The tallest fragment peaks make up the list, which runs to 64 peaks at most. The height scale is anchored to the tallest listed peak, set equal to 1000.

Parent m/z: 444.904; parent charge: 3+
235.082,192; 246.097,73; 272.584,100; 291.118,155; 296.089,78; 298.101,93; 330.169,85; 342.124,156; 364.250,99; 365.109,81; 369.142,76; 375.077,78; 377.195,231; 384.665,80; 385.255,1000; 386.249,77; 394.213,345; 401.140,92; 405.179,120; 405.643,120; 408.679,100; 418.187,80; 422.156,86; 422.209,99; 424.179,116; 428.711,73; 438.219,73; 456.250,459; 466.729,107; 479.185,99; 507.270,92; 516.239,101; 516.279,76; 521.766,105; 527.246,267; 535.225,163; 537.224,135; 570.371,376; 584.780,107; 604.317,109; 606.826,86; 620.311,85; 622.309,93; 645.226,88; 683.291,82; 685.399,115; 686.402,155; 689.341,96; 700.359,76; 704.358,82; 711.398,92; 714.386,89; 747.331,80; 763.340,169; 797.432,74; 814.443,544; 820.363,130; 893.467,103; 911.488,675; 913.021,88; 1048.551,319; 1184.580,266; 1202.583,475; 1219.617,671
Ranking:
* LGNHPEDGKPIR [almost certain]
Mods: none
Monoisotopic mass: 1331.6946 Da
From protein: DNA topoisomerase 1 (topA, A0A0H3CA12)
Species: Caulobacter vibrioides
Precursor neutral mass: 1331.690 Da
Termini: one end was not made by the enzyme
Peak annotations: 385.255: y3, 422.209: b4, 456.250: y8++, 479.185: int HPED, 527.246: int PEDGK, 570.371: y5, 685.399: y6, 763.340: b7, 814.443: y7, 820.363: b8, 911.488: y8, 1048.551: y9, 1202.583: y11-NH3, 1219.617: y11

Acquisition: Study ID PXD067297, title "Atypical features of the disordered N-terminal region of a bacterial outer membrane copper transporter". The sample analysed here came from Caulobacter vibrioides NA1000. Conditions of this sample: strain: NA1000; medium: PYE. Digestion was done with trypsin. Acquisition instrument: timsTOF Pro.